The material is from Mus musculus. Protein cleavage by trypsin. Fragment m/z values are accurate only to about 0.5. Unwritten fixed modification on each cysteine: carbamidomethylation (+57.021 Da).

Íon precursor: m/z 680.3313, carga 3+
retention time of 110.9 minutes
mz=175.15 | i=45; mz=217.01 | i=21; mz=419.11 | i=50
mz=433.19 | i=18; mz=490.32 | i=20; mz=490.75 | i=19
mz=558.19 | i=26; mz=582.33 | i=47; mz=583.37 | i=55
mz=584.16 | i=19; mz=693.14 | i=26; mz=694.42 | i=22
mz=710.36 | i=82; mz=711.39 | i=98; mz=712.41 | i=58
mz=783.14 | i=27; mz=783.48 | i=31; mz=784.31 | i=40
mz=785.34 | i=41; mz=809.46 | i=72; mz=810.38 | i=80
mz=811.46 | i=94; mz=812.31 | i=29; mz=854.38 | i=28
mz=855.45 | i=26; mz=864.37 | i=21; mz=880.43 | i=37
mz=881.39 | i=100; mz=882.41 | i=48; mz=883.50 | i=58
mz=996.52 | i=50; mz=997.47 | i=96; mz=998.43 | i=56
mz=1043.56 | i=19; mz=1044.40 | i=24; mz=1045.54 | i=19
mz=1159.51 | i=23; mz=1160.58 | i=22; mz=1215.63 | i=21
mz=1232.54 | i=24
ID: FDRYSNVNYAVQYMIR
Confidence: high
PTMs: none; Elemental formula: C92H135N25O26S; Calculated monoisotopic mass: 2037.9731 Da; Precursor error: -0.5 ppm; Share of listed intensity explained: 30%; Bonds covered: 7 of 15; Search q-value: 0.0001; From protein: Chitinase-3-like protein 1 (Chi3l1, Q61362); Residues: 240-255
Interpreted peaks: [(175.15, "y1"), (419.11, "y3 or b3"), (582.33, "y4"), (710.36, "y5"), (783.48, "b6"), (809.46, "y6"), (854.38, "a7"), (864.37, "b7-H2O"), (880.43, "y7"), (996.52, "b8"), (1043.56, "y8"), (1159.51, "b9")]